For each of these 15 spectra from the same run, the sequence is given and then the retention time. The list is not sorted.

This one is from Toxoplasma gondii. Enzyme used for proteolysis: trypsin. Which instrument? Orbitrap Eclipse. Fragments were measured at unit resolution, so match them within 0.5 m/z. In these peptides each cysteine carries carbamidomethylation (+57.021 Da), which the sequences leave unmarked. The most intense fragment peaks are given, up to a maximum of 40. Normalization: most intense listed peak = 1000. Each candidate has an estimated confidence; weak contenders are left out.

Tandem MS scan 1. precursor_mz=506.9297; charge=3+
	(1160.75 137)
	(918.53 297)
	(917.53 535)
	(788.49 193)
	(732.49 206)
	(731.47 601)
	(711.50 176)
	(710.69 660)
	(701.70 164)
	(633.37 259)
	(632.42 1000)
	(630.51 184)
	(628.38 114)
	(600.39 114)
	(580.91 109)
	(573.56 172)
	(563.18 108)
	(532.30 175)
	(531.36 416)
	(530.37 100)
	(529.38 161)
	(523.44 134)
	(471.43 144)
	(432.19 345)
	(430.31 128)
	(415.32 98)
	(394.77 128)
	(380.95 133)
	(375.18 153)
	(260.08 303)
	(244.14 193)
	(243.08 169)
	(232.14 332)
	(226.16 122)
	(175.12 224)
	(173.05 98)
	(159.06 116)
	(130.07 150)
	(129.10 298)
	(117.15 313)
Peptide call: VCVDKWVTVQER (prob. 0.99)
What each peak is:
y1	175.12
y3	432.19
y4	531.36
y5	632.42
y6	731.47
y7	917.53
y8++	523.44
y9	1160.75
y9++	580.91
y10++	630.51
y11++	710.69
b2	260.08
b6	788.49
b6++	394.77
a2	232.14
imm(W)	159.06
y4 M+1	532.30
y5 M+1	633.37
y6 M+1	732.49
y7 M+1	918.53
Eluted at 44.4 min

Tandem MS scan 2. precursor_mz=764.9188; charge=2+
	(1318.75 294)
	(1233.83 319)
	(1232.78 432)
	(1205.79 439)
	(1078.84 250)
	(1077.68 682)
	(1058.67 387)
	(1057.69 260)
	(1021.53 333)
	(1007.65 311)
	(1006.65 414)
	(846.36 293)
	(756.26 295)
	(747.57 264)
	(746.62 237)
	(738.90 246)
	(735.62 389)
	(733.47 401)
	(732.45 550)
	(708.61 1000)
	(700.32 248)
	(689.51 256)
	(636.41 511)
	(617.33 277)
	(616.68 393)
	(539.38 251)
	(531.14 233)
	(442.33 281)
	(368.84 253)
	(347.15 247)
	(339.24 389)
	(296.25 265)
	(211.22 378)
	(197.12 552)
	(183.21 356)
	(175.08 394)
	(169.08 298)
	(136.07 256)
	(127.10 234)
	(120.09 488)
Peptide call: IPLQACNPFLLSR (prob. 0.99)
What each peak is:
y1	175.08
y6	732.45
y7	846.36
y8	1006.65
y9	1077.68
y9++	539.38
y10	1205.79
y11	1318.75
y12++	708.61
b2	211.22
y5-H2O	617.33
a2	183.21
a3	296.25
parent-H2O++	756.26
imm(F)	120.09
y8 M+1	1007.65
y9 M+1	1078.84
Eluted at 78.9 min

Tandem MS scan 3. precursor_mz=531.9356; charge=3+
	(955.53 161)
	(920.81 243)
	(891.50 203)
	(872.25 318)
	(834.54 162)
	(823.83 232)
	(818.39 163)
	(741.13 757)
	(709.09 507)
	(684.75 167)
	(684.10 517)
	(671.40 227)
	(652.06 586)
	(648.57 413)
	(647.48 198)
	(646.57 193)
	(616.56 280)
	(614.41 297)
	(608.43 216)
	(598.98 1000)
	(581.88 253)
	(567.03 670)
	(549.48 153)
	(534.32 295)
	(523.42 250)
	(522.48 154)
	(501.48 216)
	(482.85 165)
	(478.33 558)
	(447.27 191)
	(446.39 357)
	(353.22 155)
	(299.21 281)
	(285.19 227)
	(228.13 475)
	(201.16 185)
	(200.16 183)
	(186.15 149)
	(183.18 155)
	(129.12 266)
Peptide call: INAVLQHM(+15.99)SHTGNR (prob. 0.99)
What each peak is:
y6	671.40
y7	818.39
y8	955.53
y8++	478.33
y10++	598.98
y11++	648.57
y12++	684.10
y13++	741.13
b2	228.13
b3	299.21
a2	200.16
Eluted at 14.2 min

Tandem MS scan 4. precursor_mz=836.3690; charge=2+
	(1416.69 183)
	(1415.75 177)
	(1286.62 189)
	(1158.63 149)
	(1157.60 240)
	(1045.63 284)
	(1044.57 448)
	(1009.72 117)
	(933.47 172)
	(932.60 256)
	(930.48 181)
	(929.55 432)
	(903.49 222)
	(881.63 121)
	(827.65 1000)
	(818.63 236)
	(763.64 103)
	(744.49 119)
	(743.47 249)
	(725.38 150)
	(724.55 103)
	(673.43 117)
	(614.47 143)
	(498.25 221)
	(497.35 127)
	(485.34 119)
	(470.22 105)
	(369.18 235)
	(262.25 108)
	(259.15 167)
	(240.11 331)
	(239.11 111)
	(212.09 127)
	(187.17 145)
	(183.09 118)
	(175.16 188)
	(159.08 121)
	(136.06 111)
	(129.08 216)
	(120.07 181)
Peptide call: QQEELDWEEYFR (prob. 0.99)
What each peak is:
y1	175.16
y3	485.34
y4	614.47
y6	929.55
y7	1044.57
y8	1157.60
y9	1286.62
y10	1415.75
y11-H2O++	763.64
b2-H2O	239.11
b2-NH3	240.11
b3-NH3	369.18
b4-H2O	497.35
b4-NH3	498.25
b6-H2O	725.38
y5 or b6	743.47
parent-H2O++	827.65
imm(F)	120.07
imm(Y)	136.06
imm(W)	159.08
y6 M+1	930.48
y7 M+1	1045.63
y8 M+1	1158.63
y10 M+1	1416.69
Eluted at 84.3 min

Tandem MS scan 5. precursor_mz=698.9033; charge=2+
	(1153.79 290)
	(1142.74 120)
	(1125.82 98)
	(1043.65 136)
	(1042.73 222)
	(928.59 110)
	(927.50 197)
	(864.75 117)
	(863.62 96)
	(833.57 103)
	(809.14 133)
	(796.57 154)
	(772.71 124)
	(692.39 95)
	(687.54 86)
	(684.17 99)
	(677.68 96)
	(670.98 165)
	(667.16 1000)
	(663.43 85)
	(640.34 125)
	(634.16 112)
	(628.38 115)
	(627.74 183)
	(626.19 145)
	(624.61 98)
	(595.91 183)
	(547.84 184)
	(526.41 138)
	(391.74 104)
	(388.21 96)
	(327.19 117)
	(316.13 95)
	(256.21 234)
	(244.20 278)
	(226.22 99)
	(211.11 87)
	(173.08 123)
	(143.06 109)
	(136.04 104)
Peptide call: AALVDGIRPM(+15.99)LPK (prob. 0.99)
What each peak is:
y2	244.20
y8	927.50
y9	1042.73
y12++	663.43
b2	143.06
b3	256.21
b7	640.34
b8	796.57
b11	1153.79
y2-H2O	226.22
a4	327.19
y8 M+1	928.59
y9 M+1	1043.65
Eluted at 55.5 min

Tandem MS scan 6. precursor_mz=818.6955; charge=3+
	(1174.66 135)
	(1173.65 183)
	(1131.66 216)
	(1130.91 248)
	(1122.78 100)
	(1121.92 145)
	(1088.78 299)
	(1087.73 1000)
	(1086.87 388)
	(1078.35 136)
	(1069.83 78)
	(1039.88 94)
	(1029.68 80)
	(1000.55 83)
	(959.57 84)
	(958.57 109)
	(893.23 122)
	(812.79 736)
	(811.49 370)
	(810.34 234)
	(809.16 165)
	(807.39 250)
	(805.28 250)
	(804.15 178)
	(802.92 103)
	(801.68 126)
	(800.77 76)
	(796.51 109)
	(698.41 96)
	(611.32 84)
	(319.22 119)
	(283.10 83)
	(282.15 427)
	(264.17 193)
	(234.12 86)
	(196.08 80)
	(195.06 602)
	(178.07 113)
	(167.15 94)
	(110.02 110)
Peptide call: GHSPGSFGSEGGSHSGAFLSYEGSR (prob. 0.99)
What each peak is:
y3	319.22
y5	611.32
y6	698.41
y7	811.49
y8	958.57
y9	1029.68
y11	1173.65
y18++	893.23
y22++	1086.87
y23++	1130.91
b2	195.06
b3	282.15
b11	1000.55
b3-H2O	264.17
b9-H2O	796.51
a2	167.15
parent-H2O+++	812.79
imm(H)	110.02
y8 M+1	959.57
y11 M+1	1174.66
Eluted at 39.4 min

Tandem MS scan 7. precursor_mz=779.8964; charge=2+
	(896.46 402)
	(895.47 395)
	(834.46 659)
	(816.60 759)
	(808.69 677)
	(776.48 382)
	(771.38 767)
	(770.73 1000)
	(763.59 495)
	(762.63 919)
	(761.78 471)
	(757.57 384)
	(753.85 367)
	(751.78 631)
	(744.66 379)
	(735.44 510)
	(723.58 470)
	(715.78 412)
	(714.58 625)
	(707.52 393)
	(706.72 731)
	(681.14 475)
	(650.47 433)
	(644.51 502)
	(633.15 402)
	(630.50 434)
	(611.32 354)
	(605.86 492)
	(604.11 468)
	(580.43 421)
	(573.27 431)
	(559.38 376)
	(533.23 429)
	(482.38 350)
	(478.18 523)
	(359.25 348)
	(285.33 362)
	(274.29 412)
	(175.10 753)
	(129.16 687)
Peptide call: LGNEHLNFTEKEK (prob. 0.98)
What each peak is:
y4	533.23
y7	895.47
y9++	573.27
y12++	723.58
b3	285.33
y1-H2O	129.16
parent-H2O++	770.73
Eluted at 20.1 min

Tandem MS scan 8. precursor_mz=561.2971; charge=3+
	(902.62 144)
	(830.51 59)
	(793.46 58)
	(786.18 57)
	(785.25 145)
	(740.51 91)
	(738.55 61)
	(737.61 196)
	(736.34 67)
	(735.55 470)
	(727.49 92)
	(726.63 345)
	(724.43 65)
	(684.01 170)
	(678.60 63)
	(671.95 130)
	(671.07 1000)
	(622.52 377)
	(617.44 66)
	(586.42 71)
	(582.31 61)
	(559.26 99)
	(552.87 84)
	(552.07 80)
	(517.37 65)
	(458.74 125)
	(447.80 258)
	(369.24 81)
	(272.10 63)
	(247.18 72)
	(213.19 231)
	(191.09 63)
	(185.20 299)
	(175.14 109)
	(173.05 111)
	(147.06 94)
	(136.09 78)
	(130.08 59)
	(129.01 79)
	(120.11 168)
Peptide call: LVEPPTELEDVERR (prob. 0.99)
What each peak is:
y1	175.14
y4	559.26
y7++	458.74
y10++	622.52
y11++	671.07
y11+++	447.80
y12++	735.55
y13++	785.25
b2	213.19
y12-H2O++	726.63
a2	185.20
Eluted at 52.3 min

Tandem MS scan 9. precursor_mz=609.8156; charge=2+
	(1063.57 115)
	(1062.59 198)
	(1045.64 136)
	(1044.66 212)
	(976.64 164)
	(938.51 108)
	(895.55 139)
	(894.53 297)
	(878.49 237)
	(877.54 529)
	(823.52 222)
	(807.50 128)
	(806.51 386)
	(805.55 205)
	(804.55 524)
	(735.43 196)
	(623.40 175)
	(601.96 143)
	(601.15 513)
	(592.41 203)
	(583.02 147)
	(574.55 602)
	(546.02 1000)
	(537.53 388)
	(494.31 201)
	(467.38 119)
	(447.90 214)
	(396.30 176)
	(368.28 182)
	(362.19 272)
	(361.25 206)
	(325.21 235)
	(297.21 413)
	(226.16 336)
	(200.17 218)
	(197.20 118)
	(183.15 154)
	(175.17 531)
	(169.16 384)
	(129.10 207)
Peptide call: AGPVAAEEYRR (prob. 0.99)
What each peak is:
y1	175.17
y3	494.31
y4	623.40
y6	823.52
y7	894.53
y7++	447.90
y9++	546.02
y10++	574.55
b2	129.10
b3	226.16
b4	325.21
b5	396.30
b6	467.38
b10	1044.66
y5-NH3	735.43
a4	297.21
parent-H2O++	601.15
y7 M+1	895.55
b10 M+1	1045.64
Eluted at 15.4 min

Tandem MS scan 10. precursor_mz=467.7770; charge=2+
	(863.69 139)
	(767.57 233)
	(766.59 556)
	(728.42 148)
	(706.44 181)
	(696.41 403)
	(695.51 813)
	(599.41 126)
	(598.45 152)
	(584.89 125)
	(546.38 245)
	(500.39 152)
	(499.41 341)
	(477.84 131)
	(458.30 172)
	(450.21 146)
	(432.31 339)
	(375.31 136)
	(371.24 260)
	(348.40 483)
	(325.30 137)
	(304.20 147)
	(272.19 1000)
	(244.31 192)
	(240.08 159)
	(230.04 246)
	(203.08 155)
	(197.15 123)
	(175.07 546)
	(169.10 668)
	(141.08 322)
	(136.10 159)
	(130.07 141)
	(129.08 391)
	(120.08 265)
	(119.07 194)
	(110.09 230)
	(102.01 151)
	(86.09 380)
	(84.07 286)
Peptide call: APAPVQPVR (prob. 0.99)
What each peak is:
y1	175.07
y3	371.24
y4	499.41
y5	598.45
y6	695.51
y6++	348.40
y7	766.59
y8	863.69
y8++	432.31
b2	169.10
b3	240.08
b6-H2O	546.38
a2	141.08
y4 M+1	500.39
y6 M+1	696.41
y7 M+1	767.57
Eluted at 17.6 min

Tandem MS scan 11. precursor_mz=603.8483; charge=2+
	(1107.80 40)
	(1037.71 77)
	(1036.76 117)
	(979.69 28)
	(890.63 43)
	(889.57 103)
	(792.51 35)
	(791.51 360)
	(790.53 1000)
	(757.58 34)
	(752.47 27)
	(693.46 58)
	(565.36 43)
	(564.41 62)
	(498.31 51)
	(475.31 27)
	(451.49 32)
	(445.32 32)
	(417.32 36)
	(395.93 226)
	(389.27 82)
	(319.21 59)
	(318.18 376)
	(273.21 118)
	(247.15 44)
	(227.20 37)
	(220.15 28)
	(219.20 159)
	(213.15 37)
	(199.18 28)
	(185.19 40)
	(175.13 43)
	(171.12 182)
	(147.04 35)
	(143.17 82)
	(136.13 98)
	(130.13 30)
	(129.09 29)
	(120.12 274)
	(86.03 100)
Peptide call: VAFVPELYLR (prob. 0.99)
What each peak is:
y1	175.13
y4	564.41
y5	693.46
y6	790.53
y6++	395.93
y7	889.57
y7++	445.32
y8	1036.76
y9	1107.80
b2	171.12
b3	318.18
b4	417.32
a2	143.17
a4	389.27
imm(L/I)	86.03
imm(F)	120.12
imm(Y)	136.13
y6 M+1	791.51
y7 M+1	890.63
y8 M+1	1037.71
Eluted at 81.4 min

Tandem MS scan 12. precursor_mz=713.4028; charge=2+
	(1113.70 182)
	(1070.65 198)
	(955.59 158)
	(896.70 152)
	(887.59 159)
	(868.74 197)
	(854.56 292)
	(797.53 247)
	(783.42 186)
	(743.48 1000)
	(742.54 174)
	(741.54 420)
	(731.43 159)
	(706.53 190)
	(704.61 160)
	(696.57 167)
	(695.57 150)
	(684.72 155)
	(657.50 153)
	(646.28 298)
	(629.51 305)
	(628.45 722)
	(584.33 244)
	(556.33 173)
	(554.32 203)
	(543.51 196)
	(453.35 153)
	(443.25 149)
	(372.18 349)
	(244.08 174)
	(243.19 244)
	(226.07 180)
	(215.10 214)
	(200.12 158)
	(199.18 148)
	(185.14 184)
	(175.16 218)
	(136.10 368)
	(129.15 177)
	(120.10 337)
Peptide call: ELIDTLLPADVAR (prob. 0.99)
What each peak is:
y1	175.16
y6	628.45
y7	741.54
y8	854.56
y9	955.59
y10	1070.65
b2	243.19
b4-H2O	453.35
b5-H2O	554.32
a2	215.10
a4 or y4-NH3	443.25
parent-H2O++	704.61
y6 M+1	629.51
y7 M+1	742.54
Eluted at 83.0 min

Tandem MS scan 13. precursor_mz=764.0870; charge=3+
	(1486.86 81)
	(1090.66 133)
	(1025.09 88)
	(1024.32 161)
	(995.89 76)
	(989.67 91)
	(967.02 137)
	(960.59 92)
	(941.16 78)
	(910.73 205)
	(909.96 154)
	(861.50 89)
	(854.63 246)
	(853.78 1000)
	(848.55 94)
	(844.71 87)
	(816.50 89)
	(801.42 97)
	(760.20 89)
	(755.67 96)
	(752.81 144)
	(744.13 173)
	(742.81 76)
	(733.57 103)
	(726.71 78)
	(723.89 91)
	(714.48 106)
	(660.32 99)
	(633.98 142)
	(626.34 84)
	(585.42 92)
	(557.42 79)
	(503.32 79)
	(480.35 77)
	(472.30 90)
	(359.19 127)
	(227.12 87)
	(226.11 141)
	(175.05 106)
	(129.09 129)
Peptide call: DKDLLPYEIINKDGKPYIR (prob. 0.99)
What each peak is:
y1	175.05
y6	733.57
y7	848.55
y9	1090.66
y12++	723.89
y14++	853.78
y15++	909.96
y16++	967.02
y17++	1024.32
b3	359.19
b4	472.30
b5	585.42
y12-H2O++	714.48
y14-H2O++	844.71
a5	557.42
b2-H2O or y3++	226.11
Eluted at 66.8 min

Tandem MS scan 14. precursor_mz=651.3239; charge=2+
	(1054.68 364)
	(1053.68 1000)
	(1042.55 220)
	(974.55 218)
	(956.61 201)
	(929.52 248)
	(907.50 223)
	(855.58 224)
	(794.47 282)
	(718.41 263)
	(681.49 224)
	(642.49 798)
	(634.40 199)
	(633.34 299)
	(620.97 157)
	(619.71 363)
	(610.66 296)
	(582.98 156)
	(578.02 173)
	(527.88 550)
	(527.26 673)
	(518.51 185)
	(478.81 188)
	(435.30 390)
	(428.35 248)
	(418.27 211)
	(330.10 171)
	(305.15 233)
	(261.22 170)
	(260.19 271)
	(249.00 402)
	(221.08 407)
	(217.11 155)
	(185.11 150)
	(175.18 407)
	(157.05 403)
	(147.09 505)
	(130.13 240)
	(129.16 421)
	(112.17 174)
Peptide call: M(+15.99)TPTHTDELLK (prob. 0.99)
What each peak is:
y1	147.09
y2	260.19
y6	718.41
y7	855.58
y7++	428.35
y8	956.61
y8++	478.81
y9	1053.68
y9++	527.26
y10++	578.02
b2	249.00
b8	929.52
b9	1042.55
y1-H2O	129.16
y9-H2O++	518.51
a2	221.08
parent-H2O++	642.49
y9 M+1	1054.68
Eluted at 19.5 min

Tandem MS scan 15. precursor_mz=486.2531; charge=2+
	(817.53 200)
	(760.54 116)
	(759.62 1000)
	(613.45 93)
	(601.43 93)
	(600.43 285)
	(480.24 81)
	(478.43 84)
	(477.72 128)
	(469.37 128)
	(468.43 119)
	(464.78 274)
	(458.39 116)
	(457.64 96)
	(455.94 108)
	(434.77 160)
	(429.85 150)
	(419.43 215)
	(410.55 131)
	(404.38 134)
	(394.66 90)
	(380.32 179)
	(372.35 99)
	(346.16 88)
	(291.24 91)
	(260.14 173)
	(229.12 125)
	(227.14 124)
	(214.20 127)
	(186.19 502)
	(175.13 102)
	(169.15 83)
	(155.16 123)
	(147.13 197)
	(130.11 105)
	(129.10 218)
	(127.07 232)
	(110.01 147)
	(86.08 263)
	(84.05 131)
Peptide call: GPGCPVIGSK (prob. 0.99)
What each peak is:
y1	147.13
y3	291.24
y4	404.38
y6	600.43
y8	817.53
b2	155.16
b5	469.37
y1-H2O	129.10
imm(L/I)	86.08
y6 M+1	601.43
Eluted at 17.5 min